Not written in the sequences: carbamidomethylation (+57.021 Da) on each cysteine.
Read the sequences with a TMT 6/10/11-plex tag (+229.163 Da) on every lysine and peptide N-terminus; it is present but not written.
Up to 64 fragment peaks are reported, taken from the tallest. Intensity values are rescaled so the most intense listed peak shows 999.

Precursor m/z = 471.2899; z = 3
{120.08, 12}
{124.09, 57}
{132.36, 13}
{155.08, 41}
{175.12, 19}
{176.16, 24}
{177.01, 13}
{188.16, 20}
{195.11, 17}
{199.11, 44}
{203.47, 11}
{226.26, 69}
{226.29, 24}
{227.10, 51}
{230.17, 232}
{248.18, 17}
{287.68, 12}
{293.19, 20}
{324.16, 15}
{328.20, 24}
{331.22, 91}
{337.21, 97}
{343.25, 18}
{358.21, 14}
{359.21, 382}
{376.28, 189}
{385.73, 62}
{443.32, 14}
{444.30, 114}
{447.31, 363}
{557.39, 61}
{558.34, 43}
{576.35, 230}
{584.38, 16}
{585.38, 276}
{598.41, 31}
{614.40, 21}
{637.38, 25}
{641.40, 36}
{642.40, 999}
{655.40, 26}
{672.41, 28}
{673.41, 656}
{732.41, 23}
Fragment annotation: y1 +K = 376.28 | y2 +A = 447.31 | y3 +E = 576.35 | y4 +P = 673.41 | y4++ = 337.21 | y5++ +P = 385.73 | b1 +E = 359.21 | b3 +LL = 585.38 | b4 +G = 642.40 | y3-H2O = 558.34 | y4-H2O = 655.40 | y4-H2O++ = 328.20 | a1 = 331.22 | a2 = 444.30 | a3 = 557.39 | a4 = 614.40 | internal GP = 155.08 | internal PP = 195.11 | internal PE-CO = 199.11 | internal PE = 227.10 | internal PPE = 324.16 | cleaved tag = 230.17
Best match: ELLGPPEAK
Assignment confidence: near certain, 99%
Modifications: only the fixed ones | Cleavages seen: 7 of 8 | Organism: Homo sapiens

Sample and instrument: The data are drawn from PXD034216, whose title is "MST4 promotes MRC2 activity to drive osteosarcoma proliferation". Source species: Homo sapiens. Conditions of this sample: strain: SaOS-2; material: osteosarcoma cells; tmt mix: MST4 overexpression and empty vector control, three replicates each. Cleaved with trypsin. Note that the data were acquired on Orbitrap Fusion with HCD fragmentation.